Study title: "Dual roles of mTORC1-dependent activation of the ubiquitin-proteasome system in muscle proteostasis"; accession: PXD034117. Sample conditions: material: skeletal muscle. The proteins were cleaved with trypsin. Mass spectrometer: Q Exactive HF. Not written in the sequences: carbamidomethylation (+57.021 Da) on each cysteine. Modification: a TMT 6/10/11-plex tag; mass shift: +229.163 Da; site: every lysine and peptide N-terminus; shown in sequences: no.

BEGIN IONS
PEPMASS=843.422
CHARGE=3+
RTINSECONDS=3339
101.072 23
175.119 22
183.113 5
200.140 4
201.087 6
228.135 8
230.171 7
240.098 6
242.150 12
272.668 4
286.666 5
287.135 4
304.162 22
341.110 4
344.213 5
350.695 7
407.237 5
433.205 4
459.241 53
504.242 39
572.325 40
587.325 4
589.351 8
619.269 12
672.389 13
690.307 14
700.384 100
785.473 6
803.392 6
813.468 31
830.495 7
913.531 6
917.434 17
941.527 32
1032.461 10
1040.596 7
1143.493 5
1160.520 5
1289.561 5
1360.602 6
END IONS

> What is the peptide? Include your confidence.
NDLQLQVQAEQDNLADAEER 0.99

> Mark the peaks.
m/z 101.072: imm. Q
m/z 175.119: y1
m/z 200.140: int QV-CO
m/z 201.087: int AE
m/z 228.135: int QV
m/z 230.171: intact tag
m/z 242.150: int LQ
m/z 287.135: y2-NH3
m/z 304.162: y2
m/z 344.213: b1
m/z 433.205: y3
m/z 459.241: b2
m/z 504.242: y4
m/z 572.325: b3
m/z 619.269: y5
m/z 672.389: a4
m/z 690.307: y6
m/z 700.384: b4
m/z 785.473: a5
m/z 803.392: y7
m/z 813.468: b5
m/z 913.531: a6
m/z 917.434: y8
m/z 941.527: b6
m/z 1032.461: y9
m/z 1040.596: b7
m/z 1143.493: y10-NH3
m/z 1160.520: y10
m/z 1289.561: y11
m/z 1360.602: y12

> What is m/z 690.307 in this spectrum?
The ion y6 accounts for m/z 690.307: the last 6 residues (ADAEER), charge 1+.

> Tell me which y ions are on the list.
y1, y2, y3, y4, y5, y6, y7, y8, y9, y10, y11 and y12.